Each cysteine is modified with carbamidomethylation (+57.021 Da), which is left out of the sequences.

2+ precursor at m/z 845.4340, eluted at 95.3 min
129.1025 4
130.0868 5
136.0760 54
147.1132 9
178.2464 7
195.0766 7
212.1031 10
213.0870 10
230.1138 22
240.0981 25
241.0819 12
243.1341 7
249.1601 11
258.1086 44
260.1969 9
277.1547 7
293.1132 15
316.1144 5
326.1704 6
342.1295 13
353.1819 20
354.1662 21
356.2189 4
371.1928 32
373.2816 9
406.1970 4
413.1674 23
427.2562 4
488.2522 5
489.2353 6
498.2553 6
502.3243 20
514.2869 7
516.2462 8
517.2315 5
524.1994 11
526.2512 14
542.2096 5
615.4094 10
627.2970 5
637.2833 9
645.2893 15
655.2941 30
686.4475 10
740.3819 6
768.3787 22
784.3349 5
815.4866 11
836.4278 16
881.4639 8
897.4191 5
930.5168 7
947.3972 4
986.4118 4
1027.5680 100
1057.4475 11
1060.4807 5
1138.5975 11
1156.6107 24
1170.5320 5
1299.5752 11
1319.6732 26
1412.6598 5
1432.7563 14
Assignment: QELYEPDEAIELLK 0.99
Modified residues: none
Molecular formula: C76H120N16O27
Intensity explained: 85%
Bonds covered: 12 of 13
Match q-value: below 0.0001
Stretches of unproven order: Q1-E2
Peak annotations:
ion	m/z
y1-H2O	129.1025
y1-NH3	130.0868
imm(Y)	136.0760
y1	147.1132
internal PD	213.0870
a2	230.1138
b2-H2O	240.0981
b2-NH3	241.0819
internal EL	243.1341
internal LY-CO	249.1601
b2	258.1086
y2	260.1969
internal LY	277.1547
internal YE	293.1132
internal DEA	316.1144
internal EPD	342.1295
b3-H2O	353.1819
b3-NH3	354.1662
internal IEL	356.2189
b3	371.1928
y3	373.2816
internal ELY	406.1970
internal PDEA	413.1674
internal AIEL	427.2562
y4	502.3243
y9++	514.2869
b4-H2O	516.2462
b4-NH3	517.2315
internal PDEAI	526.2512
y5	615.4094
b5-H2O	645.2893
internal PDEAIE	655.2941
y6	686.4475
y7	815.4866
p-H2O++	836.4278
y8	930.5168
b8-H2O	986.4118
y9	1027.5680
b9-H2O	1057.4475
y10-H2O	1138.5975
y10	1156.6107
b10-H2O	1170.5320
b11-H2O	1299.5752
y11	1319.6732
b12-H2O	1412.6598
y12	1432.7563

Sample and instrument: The analysed material came from Moorella thermoacetica ATCC 39073. Sample details: strain: ATCC 39073. Protease: trypsin. Which instrument and fragmentation? Orbitrap Fusion Lumos and HCD.